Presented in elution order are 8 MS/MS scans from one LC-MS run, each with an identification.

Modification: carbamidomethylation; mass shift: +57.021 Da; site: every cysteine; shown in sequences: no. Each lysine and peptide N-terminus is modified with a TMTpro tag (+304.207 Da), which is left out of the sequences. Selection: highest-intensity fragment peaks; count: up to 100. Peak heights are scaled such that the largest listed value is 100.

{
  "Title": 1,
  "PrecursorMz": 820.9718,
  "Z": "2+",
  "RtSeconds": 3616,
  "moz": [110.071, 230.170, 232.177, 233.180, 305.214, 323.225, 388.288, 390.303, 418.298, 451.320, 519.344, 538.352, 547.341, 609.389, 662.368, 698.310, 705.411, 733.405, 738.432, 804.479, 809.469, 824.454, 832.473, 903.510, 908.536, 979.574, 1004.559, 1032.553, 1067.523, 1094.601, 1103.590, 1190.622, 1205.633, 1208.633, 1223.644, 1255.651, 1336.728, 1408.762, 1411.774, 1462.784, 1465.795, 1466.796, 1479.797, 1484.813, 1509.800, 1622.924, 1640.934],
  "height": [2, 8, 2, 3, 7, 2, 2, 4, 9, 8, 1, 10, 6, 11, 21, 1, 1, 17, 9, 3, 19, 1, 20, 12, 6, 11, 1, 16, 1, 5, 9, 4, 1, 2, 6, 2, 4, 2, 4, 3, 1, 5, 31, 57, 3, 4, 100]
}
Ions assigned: 305.214 intact tag | 390.303 a1 | 418.298 b1 | 451.320 y1 | 519.344 a2 | 538.352 y2 | 547.341 b2 | 609.389 y3 | 662.368 b3 | 705.411 a4 | 733.405 b4 | 738.432 y4 | 804.479 a5 | 809.469 y5 | 832.473 b5 | 903.510 b6 | 908.536 y6 | 979.574 y7 | 1004.559 a7 | 1032.553 b7 | 1094.601 y8 | 1103.590 b8 | 1190.622 b9 | 1205.633 y9-H2O | 1223.644 y9 | 1640.934 precursor
First choice: LEDAVAEASK (very high, 99%)

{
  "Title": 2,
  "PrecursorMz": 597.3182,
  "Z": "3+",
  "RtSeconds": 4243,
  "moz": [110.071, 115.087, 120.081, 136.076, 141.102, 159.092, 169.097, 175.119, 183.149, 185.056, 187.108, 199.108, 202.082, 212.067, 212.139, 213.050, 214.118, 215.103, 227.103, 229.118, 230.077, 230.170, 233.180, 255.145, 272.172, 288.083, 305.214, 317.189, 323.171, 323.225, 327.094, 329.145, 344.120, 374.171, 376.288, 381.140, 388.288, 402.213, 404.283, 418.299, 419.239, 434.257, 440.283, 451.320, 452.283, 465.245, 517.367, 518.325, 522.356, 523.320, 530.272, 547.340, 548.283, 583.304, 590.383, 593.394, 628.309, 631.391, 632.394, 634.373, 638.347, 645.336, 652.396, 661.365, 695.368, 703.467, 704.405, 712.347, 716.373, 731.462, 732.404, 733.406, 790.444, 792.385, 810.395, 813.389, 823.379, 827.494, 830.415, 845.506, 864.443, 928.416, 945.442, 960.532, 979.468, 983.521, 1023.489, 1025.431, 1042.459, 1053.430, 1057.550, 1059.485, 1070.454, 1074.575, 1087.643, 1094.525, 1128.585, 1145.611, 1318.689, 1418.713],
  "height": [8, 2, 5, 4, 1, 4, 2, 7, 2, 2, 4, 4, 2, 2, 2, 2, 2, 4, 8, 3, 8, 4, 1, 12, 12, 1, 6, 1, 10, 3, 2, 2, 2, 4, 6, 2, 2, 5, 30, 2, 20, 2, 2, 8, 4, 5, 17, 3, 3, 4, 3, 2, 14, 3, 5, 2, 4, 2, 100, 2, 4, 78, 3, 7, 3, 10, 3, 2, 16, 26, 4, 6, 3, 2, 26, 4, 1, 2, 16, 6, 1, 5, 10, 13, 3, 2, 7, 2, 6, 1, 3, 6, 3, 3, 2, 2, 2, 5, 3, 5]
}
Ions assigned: 120.081 imm. F | 141.102 int AP-CO | 169.097 int AP | 175.119 y1 | 187.108 int DV-CO | 199.108 int PE-CO | 202.082 int ND-CO | 214.118 int VN | 215.103 int DV | 227.103 int PE | 229.118 int LD | 230.077 int ND | 255.145 y2-NH3 | 272.172 y2 | 305.214 intact tag | 323.171 y5++ | 329.145 int DVN | 344.120 int NDN | 374.171 int PEF | 376.288 a1 | 402.213 y3-NH3 | 404.283 b1 | 419.239 y3 | 517.367 b2 | 530.272 y4-H2O | 548.283 y4 | 628.309 y5-NH3 | 632.394 b3 | 645.336 y5 | 703.467 a4 | 716.373 y6 | 731.462 b4 | 813.389 y7-NH3 | 827.494 b5-H2O | 830.415 y7 | 845.506 b5 | 928.416 y8-NH3 | 945.442 y8 | 960.532 b6 | 1042.459 y9-NH3 | 1057.550 b7-NH3 | 1059.485 y9 | 1074.575 b7 | 1128.585 b8-NH3 | 1145.611 b8
First choice: VLDVNDNAPEFPR (very high, 99%)

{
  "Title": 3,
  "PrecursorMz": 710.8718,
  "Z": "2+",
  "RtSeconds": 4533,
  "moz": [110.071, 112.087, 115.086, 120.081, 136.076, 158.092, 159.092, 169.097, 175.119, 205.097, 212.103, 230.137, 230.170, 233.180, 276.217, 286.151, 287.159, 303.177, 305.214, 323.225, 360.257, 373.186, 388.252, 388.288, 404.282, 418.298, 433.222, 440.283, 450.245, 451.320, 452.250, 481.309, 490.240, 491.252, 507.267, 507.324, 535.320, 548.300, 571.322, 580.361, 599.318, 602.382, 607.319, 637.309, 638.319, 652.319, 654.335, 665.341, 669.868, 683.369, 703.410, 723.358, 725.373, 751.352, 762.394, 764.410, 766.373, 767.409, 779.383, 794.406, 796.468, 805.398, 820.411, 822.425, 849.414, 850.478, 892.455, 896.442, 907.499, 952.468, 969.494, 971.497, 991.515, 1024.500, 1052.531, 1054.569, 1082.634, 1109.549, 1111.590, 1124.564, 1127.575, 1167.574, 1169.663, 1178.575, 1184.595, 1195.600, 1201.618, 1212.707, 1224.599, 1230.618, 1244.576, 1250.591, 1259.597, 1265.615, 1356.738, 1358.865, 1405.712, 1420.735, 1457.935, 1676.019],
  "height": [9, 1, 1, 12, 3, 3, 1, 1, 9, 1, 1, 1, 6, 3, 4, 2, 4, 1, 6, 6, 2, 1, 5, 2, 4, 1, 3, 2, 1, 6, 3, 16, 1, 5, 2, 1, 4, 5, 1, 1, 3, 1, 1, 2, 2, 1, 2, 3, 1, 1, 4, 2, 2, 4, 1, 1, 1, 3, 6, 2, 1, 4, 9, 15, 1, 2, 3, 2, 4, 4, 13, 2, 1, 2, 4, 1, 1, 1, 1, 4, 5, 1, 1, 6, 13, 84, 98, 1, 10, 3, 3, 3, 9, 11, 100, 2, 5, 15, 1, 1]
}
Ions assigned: 112.087 imm. R-NH3 | 120.081 imm. F | 158.092 y1-NH3 | 175.119 y1 | 286.151 y3-NH3 | 303.177 y3 | 305.214 intact tag | 433.222 y4-NH3 | 450.245 y4 | 452.250 b1 | 490.240 y5-NH3 | 507.267 y5 | 535.320 b2-CH4SO | 571.322 a2 | 599.318 b2 | 637.309 y6-NH3 | 654.335 y6 | 703.410 b4-CH4SO | 725.373 y7 | 767.409 b4 | 805.398 y8-NH3 | 822.425 y8 | 850.478 b5-CH4SO | 907.499 b6-CH4SO | 952.468 y9-NH3 | 969.494 y9 | 971.497 b6 | 1054.569 b7-CH4SO | 1111.590 b8-CH4SO | 1420.735 precursor
First choice: M[Oxidation]FPAFGFGAR (high, 90%)

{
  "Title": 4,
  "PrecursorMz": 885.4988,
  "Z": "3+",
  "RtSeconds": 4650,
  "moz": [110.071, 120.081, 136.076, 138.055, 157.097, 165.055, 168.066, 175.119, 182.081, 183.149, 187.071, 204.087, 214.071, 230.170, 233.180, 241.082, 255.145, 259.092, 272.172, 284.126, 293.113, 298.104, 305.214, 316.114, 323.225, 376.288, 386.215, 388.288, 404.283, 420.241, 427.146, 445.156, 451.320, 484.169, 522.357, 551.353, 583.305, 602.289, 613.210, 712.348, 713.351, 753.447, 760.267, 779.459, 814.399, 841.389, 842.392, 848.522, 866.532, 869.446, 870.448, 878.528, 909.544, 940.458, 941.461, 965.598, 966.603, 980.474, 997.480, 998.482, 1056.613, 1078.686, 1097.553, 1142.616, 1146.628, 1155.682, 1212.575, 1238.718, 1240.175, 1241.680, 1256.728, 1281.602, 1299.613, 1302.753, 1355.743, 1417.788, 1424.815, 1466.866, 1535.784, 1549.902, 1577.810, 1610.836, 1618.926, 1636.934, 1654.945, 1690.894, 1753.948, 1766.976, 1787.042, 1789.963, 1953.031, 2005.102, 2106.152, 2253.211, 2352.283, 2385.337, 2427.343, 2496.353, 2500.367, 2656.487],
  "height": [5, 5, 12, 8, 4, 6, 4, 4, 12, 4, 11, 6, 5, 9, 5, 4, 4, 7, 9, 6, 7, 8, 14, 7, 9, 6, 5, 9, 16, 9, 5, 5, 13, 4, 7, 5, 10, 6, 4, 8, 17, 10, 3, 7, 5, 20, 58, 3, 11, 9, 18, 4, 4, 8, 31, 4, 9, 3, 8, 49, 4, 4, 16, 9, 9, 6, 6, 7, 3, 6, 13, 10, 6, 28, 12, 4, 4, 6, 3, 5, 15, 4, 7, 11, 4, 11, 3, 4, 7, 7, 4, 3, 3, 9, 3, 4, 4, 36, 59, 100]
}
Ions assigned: 120.081 imm. F | 175.119 y1 | 255.145 y2-NH3 | 272.172 y2 | 305.214 intact tag | 376.288 a1 | 386.215 y3 | 404.283 b1 | 551.353 b2 | 602.289 y5 | 753.447 b4 | 848.522 b5-H2O | 866.532 b5 | 869.446 y8 | 965.598 b6 | 1078.686 b7 | 1238.718 b8
First choice: VFTTLVLCDKPAVSENPR (high, 90%)

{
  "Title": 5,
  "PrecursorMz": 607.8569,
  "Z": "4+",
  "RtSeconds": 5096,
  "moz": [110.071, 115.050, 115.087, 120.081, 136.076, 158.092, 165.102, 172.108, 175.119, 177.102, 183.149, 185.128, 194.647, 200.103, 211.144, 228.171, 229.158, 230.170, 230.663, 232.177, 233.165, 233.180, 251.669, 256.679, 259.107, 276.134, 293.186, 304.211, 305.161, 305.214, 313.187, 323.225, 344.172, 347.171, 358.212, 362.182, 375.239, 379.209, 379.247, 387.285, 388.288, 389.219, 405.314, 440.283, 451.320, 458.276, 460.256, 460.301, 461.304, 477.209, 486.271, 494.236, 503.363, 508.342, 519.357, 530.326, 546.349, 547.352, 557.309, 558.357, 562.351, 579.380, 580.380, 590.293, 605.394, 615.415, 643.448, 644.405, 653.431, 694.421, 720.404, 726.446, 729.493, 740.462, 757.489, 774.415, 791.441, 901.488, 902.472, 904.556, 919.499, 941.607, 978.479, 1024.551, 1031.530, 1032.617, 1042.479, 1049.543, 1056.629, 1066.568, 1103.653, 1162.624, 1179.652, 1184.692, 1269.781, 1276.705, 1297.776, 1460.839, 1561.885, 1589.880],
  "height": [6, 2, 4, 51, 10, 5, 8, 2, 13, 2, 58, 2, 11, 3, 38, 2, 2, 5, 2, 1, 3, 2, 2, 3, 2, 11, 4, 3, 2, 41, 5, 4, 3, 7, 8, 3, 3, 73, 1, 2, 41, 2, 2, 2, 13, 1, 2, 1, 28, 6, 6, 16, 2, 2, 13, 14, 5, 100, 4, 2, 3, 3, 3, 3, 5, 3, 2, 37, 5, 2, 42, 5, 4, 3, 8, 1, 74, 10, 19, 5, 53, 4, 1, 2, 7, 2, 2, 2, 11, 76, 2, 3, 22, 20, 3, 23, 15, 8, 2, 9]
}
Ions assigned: 120.081 imm. F | 136.076 imm. Y | 305.214 intact tag | 451.320 y1 | 562.351 y2-NH3 | 579.380 y2 | 726.446 y3 | 941.607 b3 | 1056.629 b4 | 1184.692 b5 | 1269.781 a6 | 1297.776 b6 | 1460.839 b7 | 1561.885 a8 | 1589.880 b8
First choice: GFKDQIYEIFQK (high, 90%)

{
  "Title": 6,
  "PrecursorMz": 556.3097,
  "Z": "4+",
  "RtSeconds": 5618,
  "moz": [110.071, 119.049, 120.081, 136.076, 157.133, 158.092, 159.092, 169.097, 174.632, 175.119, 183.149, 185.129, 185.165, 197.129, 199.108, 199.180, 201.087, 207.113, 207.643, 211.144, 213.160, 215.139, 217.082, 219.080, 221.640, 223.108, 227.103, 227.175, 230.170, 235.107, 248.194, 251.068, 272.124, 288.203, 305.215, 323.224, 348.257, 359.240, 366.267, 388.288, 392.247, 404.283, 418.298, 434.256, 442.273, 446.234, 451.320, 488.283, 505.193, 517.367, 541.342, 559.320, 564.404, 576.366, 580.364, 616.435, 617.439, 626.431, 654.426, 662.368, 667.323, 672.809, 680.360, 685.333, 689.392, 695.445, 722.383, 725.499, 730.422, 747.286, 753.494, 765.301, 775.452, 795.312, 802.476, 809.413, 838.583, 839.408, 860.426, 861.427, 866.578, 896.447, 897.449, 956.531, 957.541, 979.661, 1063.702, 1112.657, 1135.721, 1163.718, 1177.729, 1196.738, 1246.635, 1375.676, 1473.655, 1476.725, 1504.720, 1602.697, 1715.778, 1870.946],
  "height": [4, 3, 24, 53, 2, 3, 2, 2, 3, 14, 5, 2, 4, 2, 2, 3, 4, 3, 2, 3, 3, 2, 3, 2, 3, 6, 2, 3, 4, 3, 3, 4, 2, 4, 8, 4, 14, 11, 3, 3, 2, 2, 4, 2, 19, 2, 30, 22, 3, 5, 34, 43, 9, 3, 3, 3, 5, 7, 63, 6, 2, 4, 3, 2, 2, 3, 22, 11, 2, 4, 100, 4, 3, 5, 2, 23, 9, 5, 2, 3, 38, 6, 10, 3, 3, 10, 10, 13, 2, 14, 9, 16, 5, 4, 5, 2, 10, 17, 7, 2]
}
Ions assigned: 110.071 imm. H | 136.076 imm. Y | 157.133 int AL-CO | 158.092 y1-NH3 | 175.119 y1 | 185.129 int AL | 185.165 int VL-CO | 197.129 int LT-H2O | 199.180 int IL-CO | 201.087 int AE | 207.113 int YA-CO | 213.160 int VL | 215.139 int LT | 217.082 int TD | 219.080 int MS | 221.640 b1++ | 227.175 int IL | 235.107 int YA | 272.124 int AEA | 288.203 y2 | 305.215 intact tag | 359.240 y3 | 442.273 b1 | 488.283 y4 | 541.342 b2 | 559.320 y5 | 626.431 a3 | 654.426 b3 | 722.383 y6 | 725.499 a4 | 753.494 b4 | 809.413 y7 | 838.583 a5 | 866.578 b5 | 896.447 y8 | 979.661 b6 | 1177.729 b8-H2O
First choice: HVLVILTDMSSYAEALR (very high, 99%)

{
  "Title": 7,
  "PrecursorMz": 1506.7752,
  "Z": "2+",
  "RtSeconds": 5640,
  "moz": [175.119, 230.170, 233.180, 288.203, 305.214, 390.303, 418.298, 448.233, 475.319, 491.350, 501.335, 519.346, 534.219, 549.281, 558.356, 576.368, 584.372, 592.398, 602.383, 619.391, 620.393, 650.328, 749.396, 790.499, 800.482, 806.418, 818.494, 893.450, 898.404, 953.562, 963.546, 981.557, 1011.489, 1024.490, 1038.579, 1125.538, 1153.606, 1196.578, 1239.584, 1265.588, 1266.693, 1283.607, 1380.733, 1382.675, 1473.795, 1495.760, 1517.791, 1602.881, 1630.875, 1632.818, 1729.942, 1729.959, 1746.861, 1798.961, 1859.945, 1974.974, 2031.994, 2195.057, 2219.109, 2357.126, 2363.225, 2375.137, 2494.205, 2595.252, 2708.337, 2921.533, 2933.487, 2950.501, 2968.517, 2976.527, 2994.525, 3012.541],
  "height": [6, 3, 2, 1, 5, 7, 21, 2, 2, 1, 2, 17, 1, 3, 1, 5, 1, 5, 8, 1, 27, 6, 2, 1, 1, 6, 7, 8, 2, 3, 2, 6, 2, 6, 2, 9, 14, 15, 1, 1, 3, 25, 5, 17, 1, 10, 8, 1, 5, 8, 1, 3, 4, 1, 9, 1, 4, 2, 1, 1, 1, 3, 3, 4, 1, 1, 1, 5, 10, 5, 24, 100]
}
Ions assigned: 175.119 y1 | 288.203 y2 | 305.214 intact tag | 390.303 a1 | 418.298 b1 | 448.233 y3 | 491.350 a2 | 501.335 b2-H2O | 519.346 b2 | 534.219 int PTYGD | 549.281 y4 | 592.398 a3 | 602.383 b3-H2O | 620.393 b3 | 650.328 y5 | 749.396 y6 | 790.499 a5 | 800.482 b5-H2O | 806.418 y7 | 818.494 b5 | 893.450 y8 | 953.562 a6 | 963.546 b6-H2O | 981.557 b6 | 1024.490 y9 | 1038.579 b7 | 1125.538 y10 | 1153.606 b8 | 1196.578 y11 | 1265.588 y12-H2O | 1266.693 b9 | 1283.607 y12 | 1380.733 b10 | 1382.675 y13 | 1495.760 y14 | 1517.791 b11 | 1602.881 a12 | 1630.875 b12 | 1632.818 y15 | 1729.942 b13 | 1746.861 y16 | 1798.961 b14-H2O | 1859.945 y17 | 1974.974 y18 | 2031.994 y19 | 2195.057 y20 | 2363.225 b20 | 2375.137 y22-H2O | 2494.205 y23 | 2595.252 y24 | 2708.337 b23-NH3 | 3012.541 precursor
First choice: LTTPTYGDLNHLVSATMSGVTTCLR (very high, 99%)

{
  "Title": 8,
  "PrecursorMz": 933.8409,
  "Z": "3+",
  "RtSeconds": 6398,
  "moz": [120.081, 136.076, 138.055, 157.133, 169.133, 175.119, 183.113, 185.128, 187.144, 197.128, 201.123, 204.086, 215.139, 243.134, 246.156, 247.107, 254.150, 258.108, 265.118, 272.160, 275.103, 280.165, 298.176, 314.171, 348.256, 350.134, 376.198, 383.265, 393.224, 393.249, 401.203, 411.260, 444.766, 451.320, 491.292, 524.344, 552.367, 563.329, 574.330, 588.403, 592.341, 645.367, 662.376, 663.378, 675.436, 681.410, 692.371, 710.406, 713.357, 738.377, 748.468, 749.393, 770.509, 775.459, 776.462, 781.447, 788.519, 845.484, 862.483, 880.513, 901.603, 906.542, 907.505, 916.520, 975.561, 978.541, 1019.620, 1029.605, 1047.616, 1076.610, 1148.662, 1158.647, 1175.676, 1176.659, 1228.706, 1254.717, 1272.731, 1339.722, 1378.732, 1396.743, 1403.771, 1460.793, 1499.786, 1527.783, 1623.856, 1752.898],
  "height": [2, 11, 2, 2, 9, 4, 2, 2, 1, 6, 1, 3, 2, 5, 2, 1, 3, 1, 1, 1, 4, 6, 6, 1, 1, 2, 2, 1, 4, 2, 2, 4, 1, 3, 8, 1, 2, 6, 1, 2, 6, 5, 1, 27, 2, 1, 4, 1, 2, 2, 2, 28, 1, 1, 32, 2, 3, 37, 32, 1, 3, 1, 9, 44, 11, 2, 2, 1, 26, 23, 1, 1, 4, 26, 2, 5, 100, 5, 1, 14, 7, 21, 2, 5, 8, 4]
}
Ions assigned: 120.081 imm. F | 136.076 imm. Y | 157.133 int AI-CO | 169.133 int PV-CO | 175.119 y1 | 183.113 int IS-H2O | 185.128 int AI | 187.144 int TL-CO | 197.128 int PV | 201.123 int IS | 215.139 int TL | 243.134 int LE | 246.156 y2 | 254.150 int AIS-H2O | 258.108 int GEA | 272.160 int AIS | 280.165 int PVT-H2O | 298.176 int PVT | 314.171 int ALE | 350.134 int EYG | 376.198 y3-NH3 | 393.224 y3 | 401.203 int SALE | 411.260 int PVTL | 491.292 b1 | 524.344 int PVTLI | 563.329 y5 | 574.330 b2-H2O | 592.341 b2 | 645.367 b3-H2O | 663.378 b3 | 692.371 y6 | 748.468 a4 | 749.393 y7 | 776.462 b4 | 845.484 b5-H2O | 862.483 y8 | 916.520 b6-H2O | 975.561 y9 | 1019.620 a7 | 1029.605 b7-H2O | 1047.616 b7 | 1076.610 y10 | 1148.662 a8 | 1158.647 b8-H2O | 1175.676 y11 | 1176.659 b8 | 1254.717 y12-H2O | 1272.731 y12 | 1339.722 b9 | 1378.732 b10-H2O | 1396.743 b10 | 1403.771 y13 | 1460.793 y14 | 1499.786 a11 | 1527.783 b11 | 1623.856 y15 | 1752.898 y16
First choice: WTAISALEYGMPVTLIGEAVFAR (very high, 99%)

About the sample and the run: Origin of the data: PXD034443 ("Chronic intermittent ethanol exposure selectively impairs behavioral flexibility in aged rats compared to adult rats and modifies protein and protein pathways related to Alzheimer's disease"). Sample: Rattus norvegicus. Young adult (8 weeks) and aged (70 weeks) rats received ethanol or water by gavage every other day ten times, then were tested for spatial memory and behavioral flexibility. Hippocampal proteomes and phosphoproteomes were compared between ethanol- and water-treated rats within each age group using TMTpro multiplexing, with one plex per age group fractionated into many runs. Sample details: material: hippocampus; time: young adult (8 weeks old at start); tmt mix: ethanol gavage and water gavage rats; fraction: 18. The proteins underwent trypsin digestion. Which instrument? Q Exactive HF.